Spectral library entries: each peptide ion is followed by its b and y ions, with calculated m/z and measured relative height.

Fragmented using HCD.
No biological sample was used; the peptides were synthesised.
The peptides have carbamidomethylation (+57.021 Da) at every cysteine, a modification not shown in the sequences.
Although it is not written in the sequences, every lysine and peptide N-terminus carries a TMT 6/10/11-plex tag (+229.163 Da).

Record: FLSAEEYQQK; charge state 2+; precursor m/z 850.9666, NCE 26
> (376.276,65) y1
> (377.239,100) b1
> (490.323,88) b2
> (504.334,51) y2
> (577.355,56) b3
> (632.393,36) y3
> (648.392,32) b4
> (662.851,4) y9(2+)
> (777.434,59) b5
> (795.456,63) y4
> (906.477,64) b6
> (924.499,48) y5
> (1053.541,43) y6
> (1069.540,42) b7
> (1124.578,48) y7
> (1197.599,35) b8
> (1211.611,99) y8
> (1324.695,80) y9
> (1325.657,54) b9

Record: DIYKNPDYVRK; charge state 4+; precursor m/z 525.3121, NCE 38
> (266.692,1) y2(2+)
> (316.226,2) y3(2+)
> (345.197,9) b1
> (376.276,10) y1
> (397.758,100) y4(2+)
> (458.281,6) b2
> (489.805,12) b4(2+)
> (503.798,4) y6(2+)
> (546.826,19) b5(2+)
> (547.656,2) y9(3+)
> (560.819,2) y7(2+)
> (574.991,2) b10(3+)
> (585.350,8) y10(3+)
> (595.353,1) b6(2+)
> (621.345,2) b3
> (652.866,42) b7(2+)
> (734.398,3) b8(2+)

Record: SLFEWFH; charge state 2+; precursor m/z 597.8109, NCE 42
> (156.077,100) y1
> (303.145,11) y2
> (317.202,21) b1
> (430.286,30) b2
> (577.355,33) b3
> (706.397,59) b4
> (892.477,4) b5

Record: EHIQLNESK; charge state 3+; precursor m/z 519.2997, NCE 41
> (248.639,10) b2(2+)
> (305.182,6) b3(2+)
> (359.213,26) b1
> (369.211,23) b4(2+)
> (376.276,16) y1
> (425.753,2) b5(2+)
> (463.308,25) y2
> (496.272,100) b2
> (592.350,16) y3
> (609.356,33) b3
> (706.393,21) y4
> (737.414,8) b4
> (819.477,9) y5

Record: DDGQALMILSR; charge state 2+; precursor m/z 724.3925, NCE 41
> (175.119,81) y1
> (262.151,18) y2
> (345.197,28) b1
> (375.235,18) y3
> (460.224,41) b2
> (488.319,8) y4
> (517.246,12) b3
> (619.360,9) y5
> (645.304,54) b4
> (716.341,100) b5
> (732.444,7) y6
> (803.481,9) y7
> (829.425,82) b6
> (960.466,51) b7
> (988.561,47) y9
> (1073.550,13) b8
> (1103.588,21) y10
> (1273.666,6) b10

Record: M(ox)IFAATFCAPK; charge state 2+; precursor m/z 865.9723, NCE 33
> (376.276,20) y1
> (377.206,20) b1
> (473.328,100) y2
> (490.290,12) b2
> (544.366,21) y3
> (637.358,10) b3
> (704.396,22) y4
> (708.395,11) b4
> (779.432,10) b5
> (851.465,19) y5
> (880.480,5) b6
> (952.512,19) y6
> (1023.549,19) y7
> (1027.548,3) b7
> (1094.587,13) y8
> (1187.579,4) b8
> (1241.655,11) y9
> (1258.616,6) b9
> (1354.739,6) y10

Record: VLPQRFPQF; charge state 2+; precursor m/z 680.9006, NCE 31
> (294.145,3) y2
> (329.239,61) b1
> (391.198,29) y3
> (412.271,33) b5(2+)
> (442.323,78) b2
> (460.243,2) y7(2+)
> (485.805,18) b6(2+)
> (516.785,1) y8(2+)
> (534.332,7) b7(2+)
> (538.266,9) y4
> (598.361,25) b8(2+)
> (667.434,9) b4
> (694.367,5) y5
> (822.426,3) y6
> (919.478,100) y7
> (970.604,6) b6
> (1032.562,63) y8